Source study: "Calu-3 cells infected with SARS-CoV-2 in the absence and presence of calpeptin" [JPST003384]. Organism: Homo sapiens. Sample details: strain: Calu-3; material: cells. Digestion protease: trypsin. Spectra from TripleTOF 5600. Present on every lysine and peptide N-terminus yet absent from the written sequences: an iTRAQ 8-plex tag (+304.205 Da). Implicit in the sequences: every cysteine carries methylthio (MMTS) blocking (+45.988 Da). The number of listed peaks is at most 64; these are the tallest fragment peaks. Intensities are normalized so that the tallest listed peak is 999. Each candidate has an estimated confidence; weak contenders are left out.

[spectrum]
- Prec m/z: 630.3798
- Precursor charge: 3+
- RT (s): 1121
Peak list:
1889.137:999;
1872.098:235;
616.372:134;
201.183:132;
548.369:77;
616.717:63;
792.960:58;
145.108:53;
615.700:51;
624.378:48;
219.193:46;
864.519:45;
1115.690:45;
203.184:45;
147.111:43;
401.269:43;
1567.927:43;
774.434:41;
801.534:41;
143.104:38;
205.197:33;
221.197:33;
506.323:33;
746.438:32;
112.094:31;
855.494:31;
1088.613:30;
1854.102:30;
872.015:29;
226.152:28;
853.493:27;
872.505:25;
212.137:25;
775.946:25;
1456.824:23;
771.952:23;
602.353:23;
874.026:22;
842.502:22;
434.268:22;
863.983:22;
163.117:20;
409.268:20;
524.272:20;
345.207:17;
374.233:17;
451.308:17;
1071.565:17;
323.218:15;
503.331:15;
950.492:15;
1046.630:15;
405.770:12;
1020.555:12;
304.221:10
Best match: SRPETGRPRPK (prob. 90%)
Chemical formula: C67[13C]14H141N27[15N]2O22 | Error: -2.1 ppm | Intensity explained: 44% | Bond coverage: 3 of 10 | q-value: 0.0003 | Observed mass: 1888.118 Da
Fragment ions:
401.269,y4^2
548.369,y2
624.378,parent-H2O^3
774.434,b4
801.534,y4
1071.565,b7-NH3
1088.613,b7
1115.690,y7
1889.137,parent